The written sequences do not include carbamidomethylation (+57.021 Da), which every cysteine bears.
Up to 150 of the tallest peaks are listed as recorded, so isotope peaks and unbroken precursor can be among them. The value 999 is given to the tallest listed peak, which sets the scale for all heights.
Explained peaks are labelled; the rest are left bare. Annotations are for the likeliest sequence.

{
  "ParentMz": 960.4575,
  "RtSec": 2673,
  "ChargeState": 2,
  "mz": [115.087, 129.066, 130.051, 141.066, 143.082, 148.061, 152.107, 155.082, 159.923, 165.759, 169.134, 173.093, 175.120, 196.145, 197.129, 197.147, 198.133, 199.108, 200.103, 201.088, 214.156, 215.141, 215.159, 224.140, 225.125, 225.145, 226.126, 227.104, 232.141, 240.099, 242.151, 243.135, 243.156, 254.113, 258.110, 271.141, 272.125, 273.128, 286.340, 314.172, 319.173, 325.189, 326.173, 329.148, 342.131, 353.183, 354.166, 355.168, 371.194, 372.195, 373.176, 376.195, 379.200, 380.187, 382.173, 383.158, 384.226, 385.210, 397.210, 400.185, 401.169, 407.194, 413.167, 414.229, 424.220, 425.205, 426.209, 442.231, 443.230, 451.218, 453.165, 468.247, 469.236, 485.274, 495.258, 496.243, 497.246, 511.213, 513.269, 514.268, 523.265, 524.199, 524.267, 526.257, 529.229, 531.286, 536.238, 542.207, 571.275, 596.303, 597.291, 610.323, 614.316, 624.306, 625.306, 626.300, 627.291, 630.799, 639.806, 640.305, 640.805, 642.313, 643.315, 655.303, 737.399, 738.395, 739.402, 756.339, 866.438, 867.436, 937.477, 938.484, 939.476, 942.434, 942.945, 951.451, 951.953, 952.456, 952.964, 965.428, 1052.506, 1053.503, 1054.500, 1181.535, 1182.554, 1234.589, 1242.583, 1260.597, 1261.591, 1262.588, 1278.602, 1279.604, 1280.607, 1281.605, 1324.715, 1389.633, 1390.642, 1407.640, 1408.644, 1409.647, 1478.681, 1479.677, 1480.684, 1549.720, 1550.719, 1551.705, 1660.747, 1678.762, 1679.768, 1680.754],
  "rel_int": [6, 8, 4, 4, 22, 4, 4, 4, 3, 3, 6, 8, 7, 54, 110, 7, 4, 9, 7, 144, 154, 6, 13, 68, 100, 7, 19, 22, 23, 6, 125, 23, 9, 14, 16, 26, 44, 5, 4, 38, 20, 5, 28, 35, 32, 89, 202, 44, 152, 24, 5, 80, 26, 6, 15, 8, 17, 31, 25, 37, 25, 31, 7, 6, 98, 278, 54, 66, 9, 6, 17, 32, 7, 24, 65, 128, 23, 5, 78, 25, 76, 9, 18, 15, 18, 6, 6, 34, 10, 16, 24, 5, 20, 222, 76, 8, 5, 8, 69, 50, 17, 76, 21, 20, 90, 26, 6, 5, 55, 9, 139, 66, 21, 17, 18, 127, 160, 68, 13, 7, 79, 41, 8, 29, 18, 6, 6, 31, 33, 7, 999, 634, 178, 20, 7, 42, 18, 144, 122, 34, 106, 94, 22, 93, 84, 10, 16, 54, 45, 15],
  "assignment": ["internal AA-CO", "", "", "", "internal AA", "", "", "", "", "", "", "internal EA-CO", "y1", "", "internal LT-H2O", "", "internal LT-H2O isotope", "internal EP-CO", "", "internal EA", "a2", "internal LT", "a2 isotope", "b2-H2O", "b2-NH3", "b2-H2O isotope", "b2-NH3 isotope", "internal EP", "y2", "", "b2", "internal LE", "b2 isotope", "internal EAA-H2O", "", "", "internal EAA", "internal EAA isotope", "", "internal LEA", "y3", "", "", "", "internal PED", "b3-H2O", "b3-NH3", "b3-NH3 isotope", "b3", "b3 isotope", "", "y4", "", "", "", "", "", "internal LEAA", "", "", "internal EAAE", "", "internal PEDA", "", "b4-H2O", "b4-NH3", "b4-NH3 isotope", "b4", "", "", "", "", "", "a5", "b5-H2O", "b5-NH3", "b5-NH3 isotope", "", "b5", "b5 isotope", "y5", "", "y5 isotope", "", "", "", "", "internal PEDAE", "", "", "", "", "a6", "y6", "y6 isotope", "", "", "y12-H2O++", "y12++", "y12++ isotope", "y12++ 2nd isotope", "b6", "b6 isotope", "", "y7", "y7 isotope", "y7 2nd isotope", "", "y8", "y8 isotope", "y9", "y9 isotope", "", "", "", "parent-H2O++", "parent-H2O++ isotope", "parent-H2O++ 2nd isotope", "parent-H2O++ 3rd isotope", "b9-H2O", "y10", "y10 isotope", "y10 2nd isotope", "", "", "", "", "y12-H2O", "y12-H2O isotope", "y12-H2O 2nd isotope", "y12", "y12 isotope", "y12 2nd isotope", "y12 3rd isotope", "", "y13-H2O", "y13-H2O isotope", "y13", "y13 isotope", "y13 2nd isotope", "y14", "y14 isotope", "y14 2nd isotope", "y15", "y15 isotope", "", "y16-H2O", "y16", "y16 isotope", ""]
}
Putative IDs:
- QLEAAEPEDAELTFGSGR [almost certain]
Mods: none
Molecular formula: C81H126N22O32
Precursor mass error: +5.0 ppm
Matched intensity: 90%
Cleavages seen: 15 of 17
From protein: KN motif and ankyrin repeat domain-containing protein 4 (KANK4, Q5T7N3)
Residues: 139-156
Protein's organism: Homo sapiens
Measured neutral mass: 1918.900 Da
Residues whose order the peaks leave open: Q1-L2, P7-E8

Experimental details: Organism: Homo sapiens. The proteins were cleaved with trypsin. Fragmentation type: HCD.